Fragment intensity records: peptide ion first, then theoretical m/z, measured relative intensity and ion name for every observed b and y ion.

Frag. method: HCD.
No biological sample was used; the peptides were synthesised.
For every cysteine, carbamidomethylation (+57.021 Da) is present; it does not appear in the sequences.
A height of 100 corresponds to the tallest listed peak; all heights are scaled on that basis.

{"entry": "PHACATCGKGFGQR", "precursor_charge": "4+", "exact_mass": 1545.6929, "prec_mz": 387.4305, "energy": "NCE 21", "peaks": [[175.119, 2, "y1"], [233.597, 11, "b4 2+"], [235.119, 12, "b2"], [269.116, 6, "b5 2+"], [303.817, 6, "y8 3+"], [306.156, 1, "b3"], [319.639, 9, "b6 2+"], [337.499, 11, "y9 3+"], [346.696, 4, "y6 2+"], [360.199, 7, "y3"], [375.206, 19, "y7 2+"], [438.201, 3, "y12 3+"], [455.222, 100, "y8 2+"], [466.187, 20, "b4"], [483.887, 1, "y13 3+"], [505.745, 44, "y9 2+"], [507.267, 2, "y4"], [537.224, 22, "b5"], [541.264, 12, "y10 2+"], [564.289, 17, "y5"], [621.279, 1, "y11 2+"], [638.271, 3, "b6"], [692.384, 1, "y6"], [749.405, 5, "y7"]]}

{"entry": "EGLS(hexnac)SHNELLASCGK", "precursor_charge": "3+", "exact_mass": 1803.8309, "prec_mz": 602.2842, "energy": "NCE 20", "peaks": [[300.155, 7, "b3"], [318.163, 29, "y6 2+"], [451.197, 33, "y4"], [522.234, 100, "y5"], [585.767, 10, "b9 2+"], [608.293, 8, "y11 2+"], [635.318, 76, "y6"], [748.402, 31, "y7"], [753.349, 14, "y12 2+"], [809.891, 25, "y13 2+"], [838.401, 9, "y14 2+"]]}

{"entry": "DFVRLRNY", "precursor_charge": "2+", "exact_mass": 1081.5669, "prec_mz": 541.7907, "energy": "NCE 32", "peaks": [[182.081, 4, "y1"], [263.103, 18, "b2"], [296.124, 4, "y2"], [362.171, 2, "b3"], [394.232, 17, "b6 2+"], [410.743, 2, "y6 2+"], [451.254, 11, "b7 2+"], [484.277, 100, "y7 2+"], [518.272, 5, "b4"], [565.309, 12, "y4"], [631.356, 1, "b5"], [787.457, 1, "b6"]]}

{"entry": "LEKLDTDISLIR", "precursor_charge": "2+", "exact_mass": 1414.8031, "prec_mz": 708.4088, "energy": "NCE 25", "peaks": [[175.119, 20, "y1"], [243.134, 14, "b2"], [371.229, 15, "b3"], [484.313, 24, "b4"], [488.319, 9, "y4"], [587.346, 100, "y10 2+"], [599.340, 13, "b5"], [601.403, 13, "y5"], [651.867, 26, "y11 2+"], [700.388, 10, "b6"], [716.430, 11, "y6"], [817.478, 24, "y7"], [928.499, 11, "b8"], [932.505, 71, "y8"], [1045.589, 74, "y9"], [1173.684, 23, "y10"]]}

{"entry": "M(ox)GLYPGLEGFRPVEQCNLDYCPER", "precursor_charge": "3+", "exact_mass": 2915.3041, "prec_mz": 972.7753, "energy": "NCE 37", "peaks": [[175.119, 22, "y1"], [205.064, 57, "b2"], [318.148, 100, "b3"], [401.214, 11, "y3"], [481.212, 2, "b4"], [561.245, 4, "y4"], [724.308, 55, "y5"], [839.335, 6, "y6"], [877.412, 1, "b8"], [918.412, 2, "y14 2+"], [934.434, 2, "b9"], [952.419, 3, "y7"], [1020.457, 8, "y16 2+"], [1066.462, 2, "y8"], [1084.978, 4, "y17 2+"], [1141.520, 2, "y18 2+"], [1170.031, 6, "y19 2+"], [1218.557, 35, "y20 2+"], [1226.493, 3, "y9"], [1300.089, 6, "y21 2+"], [1354.551, 3, "y10"], [1483.594, 1, "y11"], [1679.715, 7, "y13"]]}

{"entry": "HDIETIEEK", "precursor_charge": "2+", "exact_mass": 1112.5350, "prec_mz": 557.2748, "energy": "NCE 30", "peaks": [[147.113, 56, "y1"], [253.093, 100, "b2"], [276.155, 56, "y2"], [366.177, 27, "b3"], [405.198, 22, "y3"], [495.220, 23, "b4"], [518.282, 14, "y4"], [596.267, 34, "b5"], [619.330, 20, "y5"], [709.352, 28, "b6"], [748.372, 27, "y6"], [838.394, 55, "b7"], [861.456, 70, "y7"], [967.437, 22, "b8"], [976.483, 97, "y8"]]}

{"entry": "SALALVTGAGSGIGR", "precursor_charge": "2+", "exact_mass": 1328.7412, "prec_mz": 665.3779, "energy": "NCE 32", "peaks": [[159.076, 9, "b2"], [175.119, 4, "y1"], [232.140, 6, "y2"], [272.160, 43, "b3"], [343.198, 47, "b4"], [402.246, 5, "y4"], [456.282, 22, "b5"], [489.278, 6, "y5"], [546.299, 21, "y6"], [555.350, 6, "b6"], [617.337, 13, "y7"], [656.398, 3, "b7"], [674.358, 53, "y8"], [775.406, 100, "y9"], [874.474, 65, "y10"], [987.558, 29, "y11"], [1058.595, 14, "y12"], [1171.679, 1, "y13"]]}

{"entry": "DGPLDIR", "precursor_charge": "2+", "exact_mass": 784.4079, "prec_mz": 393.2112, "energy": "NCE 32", "peaks": [[173.056, 6, "b2"], [175.119, 12, "y1"], [270.108, 5, "b3"], [288.203, 100, "y2"], [307.187, 40, "y5 2+"], [335.698, 2, "y6 2+"], [403.230, 46, "y3"], [516.314, 42, "y4"], [613.367, 17, "y5"], [670.388, 2, "y6"]]}

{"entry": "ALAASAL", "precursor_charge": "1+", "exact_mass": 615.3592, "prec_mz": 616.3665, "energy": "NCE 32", "peaks": [[132.102, 5, "y1"], [185.128, 47, "b2"], [203.139, 15, "y2"], [256.166, 100, "b3"], [290.171, 9, "y3"], [327.203, 23, "b4"], [361.208, 6, "y4"], [414.235, 26, "b5"], [432.245, 5, "y5"], [485.272, 9, "b6"]]}

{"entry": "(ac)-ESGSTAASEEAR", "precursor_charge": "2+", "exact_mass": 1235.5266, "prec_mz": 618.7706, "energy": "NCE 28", "peaks": [[175.119, 8, "y1"], [246.156, 19, "y2"], [259.092, 11, "b2"], [316.114, 19, "b3"], [375.199, 11, "y3"], [403.146, 9, "b4"], [417.701, 3, "y8 2+"], [504.241, 15, "y4"], [575.231, 5, "b6"], [591.273, 69, "y5"], [662.310, 100, "y6"], [733.348, 77, "y7"], [834.395, 51, "y8"], [921.427, 21, "y9"], [978.449, 15, "y10"], [1065.481, 10, "y11"]]}